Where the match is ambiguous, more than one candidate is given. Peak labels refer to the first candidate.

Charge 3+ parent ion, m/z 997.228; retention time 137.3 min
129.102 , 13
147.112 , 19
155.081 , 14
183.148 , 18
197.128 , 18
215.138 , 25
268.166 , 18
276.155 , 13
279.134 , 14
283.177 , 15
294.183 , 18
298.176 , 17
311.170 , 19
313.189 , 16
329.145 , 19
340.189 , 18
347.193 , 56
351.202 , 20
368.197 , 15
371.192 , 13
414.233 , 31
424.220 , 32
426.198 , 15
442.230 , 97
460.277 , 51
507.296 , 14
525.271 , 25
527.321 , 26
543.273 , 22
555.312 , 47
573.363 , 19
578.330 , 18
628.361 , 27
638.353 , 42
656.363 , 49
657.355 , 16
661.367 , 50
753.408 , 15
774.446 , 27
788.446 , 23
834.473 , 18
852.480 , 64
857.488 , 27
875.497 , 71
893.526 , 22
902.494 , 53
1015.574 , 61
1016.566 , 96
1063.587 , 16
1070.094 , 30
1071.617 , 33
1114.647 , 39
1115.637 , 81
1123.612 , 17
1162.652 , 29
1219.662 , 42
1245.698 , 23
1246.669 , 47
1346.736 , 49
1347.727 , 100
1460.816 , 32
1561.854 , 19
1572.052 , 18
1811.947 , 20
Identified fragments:
147.112,y1 +K
276.155,y2 +E
347.193,y3 +A
460.277,y4 +L
573.363,y5 +L
788.446,y7 +NT
902.494,y8 +N
1015.574,y9 +L
1114.647,y10 +V
1245.698,y11 +M
1346.736,y12 +T
371.192,b4
442.230,b5 +A
555.312,b6 +I
656.363,b7 +T
753.408,b8 +P
852.480,b9 +V
1063.587,b12 +PGG
1162.652,b13 +V
1219.662,b14 +G
129.102,y1-H2O
424.220,b5-H2O
638.353,b7-H2O
834.473,b9-H2O
215.138,a2
414.233,a5
527.321,a6
155.081,int PG
197.128,int PV
268.166,int GPL
294.183,int PVP
298.176,int TPV
311.170,int VPGG
313.189,int IAGA
351.202,int PVPG
507.296,int PVPGGV
Best candidate: EIAGAITPVPGGVGPLTITMVLNNTLLAEK
Confidence: confident, 99%
Elemental formula: C134H229N33O41S
Calculated mass: 2988.6569 Da
Share of listed intensity explained: 55%
Cleavages seen: 20 of 29
Neutral mass: 2988.662 Da
Residues the ladder does not order: E1-G4, P10-G12, P15-I18, N24-T25

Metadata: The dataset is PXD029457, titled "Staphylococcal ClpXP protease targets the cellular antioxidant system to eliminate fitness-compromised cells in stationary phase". Sample from Staphylococcus aureus. The proteins were cleaved with trypsin. For these measurements the instrument was Orbitrap Fusion Lumos.